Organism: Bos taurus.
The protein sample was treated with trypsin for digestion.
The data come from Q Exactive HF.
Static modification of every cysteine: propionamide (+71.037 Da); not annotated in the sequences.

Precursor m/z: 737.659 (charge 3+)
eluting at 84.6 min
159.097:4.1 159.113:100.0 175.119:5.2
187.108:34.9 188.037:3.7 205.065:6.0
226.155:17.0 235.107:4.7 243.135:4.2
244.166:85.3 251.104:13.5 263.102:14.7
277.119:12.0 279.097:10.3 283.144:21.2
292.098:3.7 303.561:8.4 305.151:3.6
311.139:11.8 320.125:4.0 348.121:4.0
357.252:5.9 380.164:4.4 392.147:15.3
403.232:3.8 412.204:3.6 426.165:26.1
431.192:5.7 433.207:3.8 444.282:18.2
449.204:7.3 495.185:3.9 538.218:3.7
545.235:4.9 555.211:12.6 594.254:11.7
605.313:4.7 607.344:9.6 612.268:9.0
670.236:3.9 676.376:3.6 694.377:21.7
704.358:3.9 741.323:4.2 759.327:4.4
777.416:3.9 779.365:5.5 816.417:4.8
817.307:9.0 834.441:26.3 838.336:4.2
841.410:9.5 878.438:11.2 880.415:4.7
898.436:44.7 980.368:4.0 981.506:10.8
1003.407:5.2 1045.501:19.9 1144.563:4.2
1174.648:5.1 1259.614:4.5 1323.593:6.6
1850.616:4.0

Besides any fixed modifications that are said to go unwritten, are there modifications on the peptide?
Yes, it bears oxidation on M12.

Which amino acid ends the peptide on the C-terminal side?
K, that is, lysine.

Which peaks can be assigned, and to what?
244.166 is y2, 357.252 is y3, 444.282 is y4, 607.344 is y5, 694.377 is y6, 841.410 is y7, 898.436 is y8, 1045.501 is y9, 1323.593 is y11, 187.108 is b2, 449.204 is b4, 612.268 is b5, 759.327 is b6, 1003.407 is b8, 226.155 is y2-H2O, 676.376 is y6-H2O, 777.416 is y7-CH4SO, 412.204 is y7-H2O²⁺, 834.441 is y8-CH4SO, 880.415 is y8-H2O, 981.506 is y9-CH4SO, 1144.563 is y10-CH4SO, 431.192 is b4-H2O, 594.254 is b5-H2O, 741.323 is b6-H2O, 159.113 is a2, 205.065 is internal GM[+15.9949], 235.107 is internal FD-CO, 251.104 is internal SY, 263.102 is internal FD, 277.119 is internal FE, 279.097 is internal DY, 283.144 is internal YF-CO, 292.098 is internal GM[+15.9949]S, 311.139 is internal YF, 392.147 is internal FED, 426.165 is internal FDY, 555.211 is internal DYFE

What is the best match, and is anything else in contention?
1. SVFDYFEDYFGM[+15.9949]SYSLPK, probability 0.99

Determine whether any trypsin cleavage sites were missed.
Zero.